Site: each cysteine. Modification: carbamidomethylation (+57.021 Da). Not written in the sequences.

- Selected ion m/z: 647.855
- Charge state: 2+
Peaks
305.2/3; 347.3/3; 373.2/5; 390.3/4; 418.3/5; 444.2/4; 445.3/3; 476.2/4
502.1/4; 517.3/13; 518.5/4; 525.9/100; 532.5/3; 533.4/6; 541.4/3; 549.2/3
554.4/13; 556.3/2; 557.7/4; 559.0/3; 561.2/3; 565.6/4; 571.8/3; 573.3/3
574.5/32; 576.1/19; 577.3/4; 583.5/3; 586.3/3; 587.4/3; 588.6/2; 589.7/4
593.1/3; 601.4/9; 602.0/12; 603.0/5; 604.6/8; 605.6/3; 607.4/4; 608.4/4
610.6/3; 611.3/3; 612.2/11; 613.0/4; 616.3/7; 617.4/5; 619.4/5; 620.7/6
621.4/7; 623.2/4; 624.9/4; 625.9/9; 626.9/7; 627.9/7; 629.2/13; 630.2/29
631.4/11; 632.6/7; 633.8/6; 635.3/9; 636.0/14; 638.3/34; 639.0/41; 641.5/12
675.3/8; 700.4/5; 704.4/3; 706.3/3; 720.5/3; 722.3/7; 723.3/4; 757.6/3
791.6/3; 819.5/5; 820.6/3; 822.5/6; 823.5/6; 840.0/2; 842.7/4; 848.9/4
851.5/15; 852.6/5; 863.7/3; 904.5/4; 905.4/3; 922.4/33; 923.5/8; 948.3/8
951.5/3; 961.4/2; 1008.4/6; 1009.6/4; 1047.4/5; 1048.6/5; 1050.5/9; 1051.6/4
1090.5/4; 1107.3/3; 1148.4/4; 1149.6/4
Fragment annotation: {"347.3": "y3", "390.3": "b3", "574.5": "b5", "851.5": "b7", "1050.5": "y9-H2O", "525.9": "y9-H2O 2+", "556.3": "b5-H2O", "639.0": "prec-H2O 2+", "852.6": "b7 M+1"}
First choice: ILYAP[Oxidation]YNPVTK
Assignment confidence: 0.70
Alternative assignments: ILYAPYNP[Oxidation]VTK, 0.20
The peaks do not settle the modification site.
Neutral mass: 1293.695 Da

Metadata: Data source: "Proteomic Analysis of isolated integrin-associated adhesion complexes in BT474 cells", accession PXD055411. Species sampled: Homo sapiens. Integrin-associated adhesion complexes were isolated from HER2-positive BT474 breast cancer cells plated on different extracellular matrix substrates (fibronectin, collagen, latency-associated peptide) and analysed by proteomics. The study relates to adhesion and receptor trafficking in the context of trastuzumab response, with repeated independent experiments each run as several fractions. Conditions of this sample: strain: BT474; material: isolated integrin-associated adhesion complexes. Measured on LTQ FT. The fragment scans are low resolution (about ±0.5 m/z).